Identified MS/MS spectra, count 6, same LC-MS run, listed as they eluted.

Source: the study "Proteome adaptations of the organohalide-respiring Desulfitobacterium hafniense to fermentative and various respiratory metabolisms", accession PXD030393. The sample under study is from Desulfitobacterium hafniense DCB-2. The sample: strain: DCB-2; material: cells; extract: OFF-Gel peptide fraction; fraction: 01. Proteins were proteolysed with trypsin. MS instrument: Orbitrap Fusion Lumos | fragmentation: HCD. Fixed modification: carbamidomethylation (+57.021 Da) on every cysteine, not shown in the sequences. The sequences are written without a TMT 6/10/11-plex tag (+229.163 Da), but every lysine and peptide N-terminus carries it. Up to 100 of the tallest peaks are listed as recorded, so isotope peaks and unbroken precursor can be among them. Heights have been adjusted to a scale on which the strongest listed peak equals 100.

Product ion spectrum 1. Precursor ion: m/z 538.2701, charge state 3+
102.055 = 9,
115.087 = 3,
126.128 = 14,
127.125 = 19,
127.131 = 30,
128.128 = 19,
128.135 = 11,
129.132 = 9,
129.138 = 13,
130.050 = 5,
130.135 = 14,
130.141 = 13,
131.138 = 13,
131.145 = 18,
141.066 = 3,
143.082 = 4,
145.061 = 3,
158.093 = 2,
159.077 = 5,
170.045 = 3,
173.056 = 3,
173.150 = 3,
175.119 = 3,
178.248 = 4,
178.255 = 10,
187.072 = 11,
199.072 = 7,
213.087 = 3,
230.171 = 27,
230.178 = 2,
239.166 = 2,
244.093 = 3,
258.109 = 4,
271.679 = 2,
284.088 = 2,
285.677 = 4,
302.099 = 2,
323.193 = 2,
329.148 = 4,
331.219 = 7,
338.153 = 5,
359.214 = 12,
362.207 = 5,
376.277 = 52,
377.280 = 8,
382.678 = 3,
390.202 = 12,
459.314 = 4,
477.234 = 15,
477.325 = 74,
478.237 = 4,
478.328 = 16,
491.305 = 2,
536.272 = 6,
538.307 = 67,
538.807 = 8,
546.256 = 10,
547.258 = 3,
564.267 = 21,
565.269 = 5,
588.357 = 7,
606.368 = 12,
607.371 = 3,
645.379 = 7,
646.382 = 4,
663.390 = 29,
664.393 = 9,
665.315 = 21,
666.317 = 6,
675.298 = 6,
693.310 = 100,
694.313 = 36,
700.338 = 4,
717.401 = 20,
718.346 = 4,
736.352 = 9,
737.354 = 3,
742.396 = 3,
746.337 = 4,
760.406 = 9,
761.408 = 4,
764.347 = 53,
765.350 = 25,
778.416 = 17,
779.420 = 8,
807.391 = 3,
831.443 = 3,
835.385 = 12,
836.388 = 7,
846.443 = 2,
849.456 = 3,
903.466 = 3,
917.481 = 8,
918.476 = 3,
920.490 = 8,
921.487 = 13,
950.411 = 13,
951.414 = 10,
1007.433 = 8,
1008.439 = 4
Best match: CSSEAADGETK, firm, 99%
Precursor error: +4.3 ppm
Share of listed intensity explained: 81%
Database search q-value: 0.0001
Annotation: 102.055 Imm-E, 115.087 int AA-CO, 126.128 tag reporter, 127.125 tag reporter, 127.131 tag reporter, 128.128 tag reporter, 128.135 tag reporter, 129.132 tag reporter, 129.138 tag reporter, 130.135 tag reporter, 130.141 tag reporter, 131.138 tag reporter, 131.145 tag reporter, 143.082 int AA, 145.061 int DG-CO, 159.077 int AD-CO, 173.056 int DG, 187.072 int AD, 230.171 cleaved tag, 239.166 y2^2, 244.093 int ADG, 258.109 int AAD, 284.088 int DGE-H2O, 302.099 int DGE, 323.193 y4-H2O^2, 362.207 a1, 376.277 y1, 377.280 y1 isotope, 390.202 b1, 459.314 y2-H2O, 477.234 b2, 477.325 y2, 478.237 b2 isotope, 478.328 y2 isotope, 536.272 a3, 546.256 b3-H2O, 547.258 b3-H2O isotope, 564.267 b3, 565.269 b3 isotope, 588.357 y3-H2O, 606.368 y3, 607.371 y3 isotope, 645.379 y4-H2O, 646.382 y4-H2O isotope, 663.390 y4, 664.393 y4 isotope, 665.315 a4, 666.317 a4 isotope, 675.298 b4-H2O, 693.310 b4, 694.313 b4 isotope, 736.352 a5, 737.354 a5 isotope, 746.337 b5-H2O, 760.406 y5-H2O, 761.408 y5-H2O isotope, 764.347 b5, 765.350 b5 isotope, 778.416 y5, 779.420 y5 isotope, 807.391 a6, 831.443 y6-H2O, 835.385 b6, 836.388 b6 isotope, 849.456 y6, 903.466 y7-NH3, 920.490 y7, 950.411 b7, 951.414 b7 isotope, 1007.433 b8, 1008.439 b8 isotope

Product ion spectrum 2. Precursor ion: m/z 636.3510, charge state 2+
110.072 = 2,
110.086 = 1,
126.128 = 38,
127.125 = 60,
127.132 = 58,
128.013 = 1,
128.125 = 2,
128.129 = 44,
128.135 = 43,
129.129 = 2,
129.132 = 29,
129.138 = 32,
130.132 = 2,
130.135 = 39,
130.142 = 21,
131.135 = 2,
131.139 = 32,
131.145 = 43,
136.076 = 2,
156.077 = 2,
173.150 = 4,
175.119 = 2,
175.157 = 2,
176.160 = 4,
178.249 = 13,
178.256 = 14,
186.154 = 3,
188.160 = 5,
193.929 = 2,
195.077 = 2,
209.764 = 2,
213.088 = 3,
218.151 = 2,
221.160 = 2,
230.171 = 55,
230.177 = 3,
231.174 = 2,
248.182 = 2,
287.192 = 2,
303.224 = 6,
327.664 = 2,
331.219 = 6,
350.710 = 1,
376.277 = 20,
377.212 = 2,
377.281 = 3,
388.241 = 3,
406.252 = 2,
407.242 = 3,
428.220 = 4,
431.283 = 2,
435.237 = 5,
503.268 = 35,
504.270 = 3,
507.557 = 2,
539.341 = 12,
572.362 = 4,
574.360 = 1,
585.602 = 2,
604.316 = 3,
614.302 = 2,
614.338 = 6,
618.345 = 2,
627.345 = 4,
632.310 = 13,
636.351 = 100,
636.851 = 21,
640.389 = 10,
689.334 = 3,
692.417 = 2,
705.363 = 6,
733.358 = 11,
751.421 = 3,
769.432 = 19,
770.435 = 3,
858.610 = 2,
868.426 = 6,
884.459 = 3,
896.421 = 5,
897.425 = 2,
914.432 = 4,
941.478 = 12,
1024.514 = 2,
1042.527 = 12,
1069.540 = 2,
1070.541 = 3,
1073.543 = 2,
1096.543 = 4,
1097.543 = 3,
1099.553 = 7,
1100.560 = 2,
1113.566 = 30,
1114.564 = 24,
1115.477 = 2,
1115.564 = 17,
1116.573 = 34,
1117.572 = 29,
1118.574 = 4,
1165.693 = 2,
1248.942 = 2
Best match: TGDETYK, firm, 99%
Precursor error: +5.0 ppm
Share of listed intensity explained: 73%
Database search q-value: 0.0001
Annotation: 126.128 tag reporter, 127.125 tag reporter, 127.132 tag reporter, 128.125 tag reporter, 128.129 tag reporter, 128.135 tag reporter, 129.129 tag reporter, 129.132 tag reporter, 129.138 tag reporter, 130.132 tag reporter, 130.135 tag reporter, 130.142 tag reporter, 131.135 tag reporter, 131.139 tag reporter, 131.145 tag reporter, 136.076 Imm-Y, 230.171 cleaved tag, 231.174 cleaved tag isotope, 303.224 a1, 331.219 b1, 376.277 y1, 377.281 y1 isotope, 388.241 b2, 503.268 b3, 504.270 b3 isotope, 539.341 y2, 604.316 a4, 614.302 b4-H2O, 627.345 precursor-H2O^2, 632.310 b4, 636.351 precursor^2, 636.851 precursor^2 isotope, 640.389 y3, 705.363 a5, 733.358 b5, 751.421 y4-H2O, 769.432 y4, 770.435 y4 isotope, 868.426 a6, 884.459 y5, 896.421 b6, 897.425 b6 isotope, 941.478 y6

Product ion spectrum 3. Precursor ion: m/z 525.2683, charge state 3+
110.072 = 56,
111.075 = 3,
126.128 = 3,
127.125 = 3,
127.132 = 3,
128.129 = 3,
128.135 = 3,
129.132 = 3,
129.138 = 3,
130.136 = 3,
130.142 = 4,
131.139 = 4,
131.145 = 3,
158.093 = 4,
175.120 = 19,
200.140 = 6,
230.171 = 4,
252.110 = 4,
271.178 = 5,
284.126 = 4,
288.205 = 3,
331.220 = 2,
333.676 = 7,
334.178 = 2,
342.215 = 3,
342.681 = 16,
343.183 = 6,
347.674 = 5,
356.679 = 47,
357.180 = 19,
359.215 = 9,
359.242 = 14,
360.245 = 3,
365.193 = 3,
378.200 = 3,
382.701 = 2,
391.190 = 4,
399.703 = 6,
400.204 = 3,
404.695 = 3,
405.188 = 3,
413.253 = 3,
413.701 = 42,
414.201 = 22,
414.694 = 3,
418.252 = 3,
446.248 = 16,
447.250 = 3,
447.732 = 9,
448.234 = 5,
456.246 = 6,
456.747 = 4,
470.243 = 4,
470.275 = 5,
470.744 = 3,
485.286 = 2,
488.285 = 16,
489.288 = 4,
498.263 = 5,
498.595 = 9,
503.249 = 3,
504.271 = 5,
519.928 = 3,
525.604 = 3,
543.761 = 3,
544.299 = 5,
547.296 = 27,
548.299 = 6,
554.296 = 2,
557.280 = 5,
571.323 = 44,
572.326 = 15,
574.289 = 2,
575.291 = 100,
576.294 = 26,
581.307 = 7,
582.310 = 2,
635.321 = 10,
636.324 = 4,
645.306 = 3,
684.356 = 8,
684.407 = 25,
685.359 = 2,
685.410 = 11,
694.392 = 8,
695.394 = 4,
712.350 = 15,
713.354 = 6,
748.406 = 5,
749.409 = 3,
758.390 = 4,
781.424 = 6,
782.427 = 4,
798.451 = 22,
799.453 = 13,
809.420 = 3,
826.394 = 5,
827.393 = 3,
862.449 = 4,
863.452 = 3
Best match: ESEHNIM(ox)EALR, firm, 99%
Precursor error: +3.9 ppm
Share of listed intensity explained: 81%
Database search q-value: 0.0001
Annotation: 110.072 Imm-H, 111.075 Imm-H isotope, 126.128 tag reporter, 127.125 tag reporter, 127.132 tag reporter, 128.129 tag reporter, 128.135 tag reporter, 129.132 tag reporter, 129.138 tag reporter, 130.136 tag reporter, 130.142 tag reporter, 131.139 tag reporter, 131.145 tag reporter, 158.093 y1-NH3, 175.120 y1, 230.171 cleaved tag, 252.110 int HN, 271.178 y2-NH3, 288.205 y2, 331.220 a1, 342.215 y3-NH3, 347.674 b4-H2O^2, 356.679 b4^2, 357.180 b4^2 isotope, 359.215 b1, 359.242 y3, 360.245 y3 isotope, 365.193 int HNI, 404.695 b5-H2O^2, 405.188 b5-NH3^2, 413.701 b5^2, 414.201 b5^2 isotope, 418.252 a2, 446.248 b2, 447.250 b2 isotope, 470.243 b6^2, 470.275 y4-H2O, 470.744 b6^2 isotope, 488.285 y4, 489.288 y4 isotope, 543.761 b7^2, 547.296 a3, 548.299 a3 isotope, 557.280 b3-H2O, 571.323 y5-CH4SO, 572.326 y5-CH4SO isotope, 575.291 b3, 576.294 b3 isotope, 635.321 y5, 636.324 y5 isotope, 684.356 a4, 684.407 y6-CH4SO, 685.359 a4 isotope, 685.410 y6-CH4SO isotope, 712.350 b4, 713.354 b4 isotope, 748.406 y6, 749.409 y6 isotope, 798.451 y7-CH4SO, 799.453 y7-CH4SO isotope, 826.394 b5, 827.393 b5 isotope, 862.449 y7, 863.452 y7 isotope

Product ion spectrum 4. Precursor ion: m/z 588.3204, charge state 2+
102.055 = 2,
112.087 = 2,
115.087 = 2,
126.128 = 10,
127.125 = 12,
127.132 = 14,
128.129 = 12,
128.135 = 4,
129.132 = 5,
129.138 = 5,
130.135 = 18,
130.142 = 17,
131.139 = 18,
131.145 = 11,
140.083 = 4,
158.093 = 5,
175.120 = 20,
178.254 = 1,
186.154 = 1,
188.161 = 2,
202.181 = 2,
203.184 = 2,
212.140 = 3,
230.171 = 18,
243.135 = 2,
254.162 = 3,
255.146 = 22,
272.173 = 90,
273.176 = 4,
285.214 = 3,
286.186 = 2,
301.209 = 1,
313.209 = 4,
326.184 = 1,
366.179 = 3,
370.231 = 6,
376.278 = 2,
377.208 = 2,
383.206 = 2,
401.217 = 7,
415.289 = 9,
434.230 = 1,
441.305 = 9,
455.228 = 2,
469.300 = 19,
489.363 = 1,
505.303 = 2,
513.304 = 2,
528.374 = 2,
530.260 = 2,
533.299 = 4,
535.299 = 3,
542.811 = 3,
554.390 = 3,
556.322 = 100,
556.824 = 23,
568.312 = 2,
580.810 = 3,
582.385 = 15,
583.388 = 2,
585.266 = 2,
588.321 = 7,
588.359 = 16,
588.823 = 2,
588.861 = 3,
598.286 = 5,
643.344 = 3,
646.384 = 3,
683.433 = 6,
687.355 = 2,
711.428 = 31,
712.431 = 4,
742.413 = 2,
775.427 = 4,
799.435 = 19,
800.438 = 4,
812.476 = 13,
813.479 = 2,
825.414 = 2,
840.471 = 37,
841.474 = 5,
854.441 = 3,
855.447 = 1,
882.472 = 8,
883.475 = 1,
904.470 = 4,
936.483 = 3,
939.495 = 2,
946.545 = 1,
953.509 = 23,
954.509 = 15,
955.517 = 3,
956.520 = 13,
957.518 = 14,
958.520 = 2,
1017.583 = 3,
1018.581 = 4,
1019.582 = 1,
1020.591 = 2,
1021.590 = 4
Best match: M(ox)GVIEEPR, firm, 99%
Precursor error: +3.7 ppm
Share of listed intensity explained: 72%
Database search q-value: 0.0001
Annotation: 102.055 Imm-E, 112.087 Imm-R-NH3, 126.128 tag reporter, 127.125 tag reporter, 127.132 tag reporter, 128.129 tag reporter, 128.135 tag reporter, 129.132 tag reporter, 129.138 tag reporter, 130.135 tag reporter, 130.142 tag reporter, 131.139 tag reporter, 131.145 tag reporter, 158.093 y1-NH3, 175.120 y1, 230.171 cleaved tag, 254.162 y2-H2O, 255.146 y2-NH3, 272.173 y2, 273.176 y2 isotope, 370.231 b2-CH4SO, 377.208 b1, 383.206 y3-H2O, 401.217 y3, 434.230 b2, 469.300 b3-CH4SO, 505.303 a3, 530.260 y4, 533.299 b3, 556.322 precursor-CH4SO^2, 556.824 precursor-CH4SO^2 isotope, 582.385 b4-CH4SO, 583.388 b4-CH4SO isotope, 588.321 precursor^2, 588.823 precursor^2 isotope, 643.344 y5, 646.384 b4, 711.428 b5-CH4SO, 712.431 b5-CH4SO isotope, 742.413 y6, 775.427 b5, 799.435 y7, 800.438 y7 isotope, 840.471 b6-CH4SO, 841.474 b6-CH4SO isotope, 904.470 b6

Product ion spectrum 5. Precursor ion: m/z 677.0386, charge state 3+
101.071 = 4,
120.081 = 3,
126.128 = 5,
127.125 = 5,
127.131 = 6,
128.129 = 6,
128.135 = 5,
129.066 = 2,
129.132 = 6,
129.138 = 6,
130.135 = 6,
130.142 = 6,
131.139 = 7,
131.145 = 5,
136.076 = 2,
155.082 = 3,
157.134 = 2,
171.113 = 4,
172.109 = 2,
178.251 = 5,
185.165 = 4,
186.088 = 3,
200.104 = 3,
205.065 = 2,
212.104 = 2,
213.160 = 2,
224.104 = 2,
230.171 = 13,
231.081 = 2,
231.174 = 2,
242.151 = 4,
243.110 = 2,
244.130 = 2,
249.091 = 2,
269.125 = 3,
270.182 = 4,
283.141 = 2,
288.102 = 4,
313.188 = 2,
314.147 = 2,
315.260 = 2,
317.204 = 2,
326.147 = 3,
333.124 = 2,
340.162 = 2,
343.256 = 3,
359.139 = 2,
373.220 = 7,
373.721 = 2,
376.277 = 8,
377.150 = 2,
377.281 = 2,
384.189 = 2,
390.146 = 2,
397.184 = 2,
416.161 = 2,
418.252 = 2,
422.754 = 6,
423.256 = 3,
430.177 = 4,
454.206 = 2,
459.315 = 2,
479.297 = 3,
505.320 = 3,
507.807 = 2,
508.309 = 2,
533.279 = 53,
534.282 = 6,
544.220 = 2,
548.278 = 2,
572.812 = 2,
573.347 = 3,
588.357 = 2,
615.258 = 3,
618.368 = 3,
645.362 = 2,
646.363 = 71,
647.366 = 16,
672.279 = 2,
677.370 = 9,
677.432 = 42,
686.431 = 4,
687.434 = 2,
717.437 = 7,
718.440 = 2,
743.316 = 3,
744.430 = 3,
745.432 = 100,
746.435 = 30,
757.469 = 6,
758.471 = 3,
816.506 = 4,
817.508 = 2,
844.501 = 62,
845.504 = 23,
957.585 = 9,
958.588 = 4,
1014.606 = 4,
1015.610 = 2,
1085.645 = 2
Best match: ITELAVTDTGFEM(ox)K, good, 90%
Precursor error: +4.2 ppm
Share of listed intensity explained: 18%
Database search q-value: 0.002
Annotation: 120.081 Imm-F, 126.128 tag reporter, 127.125 tag reporter, 127.131 tag reporter, 128.129 tag reporter, 128.135 tag reporter, 129.132 tag reporter, 129.138 tag reporter, 130.135 tag reporter, 130.142 tag reporter, 131.139 tag reporter, 131.145 tag reporter, 230.171 cleaved tag, 231.174 cleaved tag isotope, 315.260 a1, 343.256 b1, 376.277 y1, 377.281 y1 isotope, 459.315 y2-CH4SO, 573.347 b3, 588.357 y3-CH4SO, 686.431 b4, 687.434 b4 isotope, 757.469 b5, 758.471 b5 isotope, 957.585 b7, 958.588 b7 isotope

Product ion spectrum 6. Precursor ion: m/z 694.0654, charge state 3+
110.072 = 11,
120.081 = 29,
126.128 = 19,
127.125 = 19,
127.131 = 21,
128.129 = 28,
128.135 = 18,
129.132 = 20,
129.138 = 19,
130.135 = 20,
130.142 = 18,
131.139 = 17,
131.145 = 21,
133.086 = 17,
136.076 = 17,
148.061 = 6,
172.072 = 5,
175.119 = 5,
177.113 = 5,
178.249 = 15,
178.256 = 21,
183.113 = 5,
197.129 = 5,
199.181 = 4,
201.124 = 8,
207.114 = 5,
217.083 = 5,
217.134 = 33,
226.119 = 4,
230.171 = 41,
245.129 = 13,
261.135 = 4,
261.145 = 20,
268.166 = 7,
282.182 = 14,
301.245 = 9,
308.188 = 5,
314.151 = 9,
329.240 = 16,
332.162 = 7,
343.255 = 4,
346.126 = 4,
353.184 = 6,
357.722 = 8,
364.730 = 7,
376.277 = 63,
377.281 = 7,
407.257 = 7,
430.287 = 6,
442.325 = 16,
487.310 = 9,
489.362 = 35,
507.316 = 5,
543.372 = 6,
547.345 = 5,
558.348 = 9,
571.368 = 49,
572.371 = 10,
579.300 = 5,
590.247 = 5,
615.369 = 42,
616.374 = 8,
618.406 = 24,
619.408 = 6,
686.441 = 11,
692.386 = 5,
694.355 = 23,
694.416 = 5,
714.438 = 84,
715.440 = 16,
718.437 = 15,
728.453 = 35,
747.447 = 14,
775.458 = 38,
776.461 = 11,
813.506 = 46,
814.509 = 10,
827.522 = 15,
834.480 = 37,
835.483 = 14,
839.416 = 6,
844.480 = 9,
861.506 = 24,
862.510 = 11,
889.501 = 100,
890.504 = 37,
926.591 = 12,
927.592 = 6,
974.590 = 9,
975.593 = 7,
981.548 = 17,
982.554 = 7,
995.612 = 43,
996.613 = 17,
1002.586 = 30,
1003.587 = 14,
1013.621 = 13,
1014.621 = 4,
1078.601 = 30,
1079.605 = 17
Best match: VLEFGNLPFSEEIK, firm, 99%
Precursor error: +4.1 ppm
Share of listed intensity explained: 58%
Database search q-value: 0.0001
Annotation: 120.081 Imm-F, 126.128 tag reporter, 127.125 tag reporter, 127.131 tag reporter, 128.129 tag reporter, 128.135 tag reporter, 129.132 tag reporter, 129.138 tag reporter, 130.135 tag reporter, 130.142 tag reporter, 131.139 tag reporter, 131.145 tag reporter, 230.171 cleaved tag, 301.245 a1, 314.151 int PFS-H2O, 329.240 b1, 332.162 int PFS, 346.126 int SEE, 376.277 y1, 377.281 y1 isotope, 442.325 b2, 489.362 y2, 543.372 a3, 571.368 b3, 572.371 b3 isotope, 590.247 int PFSEE, 618.406 y3, 619.408 y3 isotope, 718.437 b4, 747.447 y4, 775.458 b5, 776.461 b5 isotope, 834.480 y5, 835.483 y5 isotope, 861.506 a6, 862.510 a6 isotope, 889.501 b6, 890.504 b6 isotope, 974.590 a7, 975.593 a7 isotope, 981.548 y6, 982.554 y6 isotope, 1002.586 b7, 1003.587 b7 isotope, 1078.601 y7, 1079.605 y7 isotope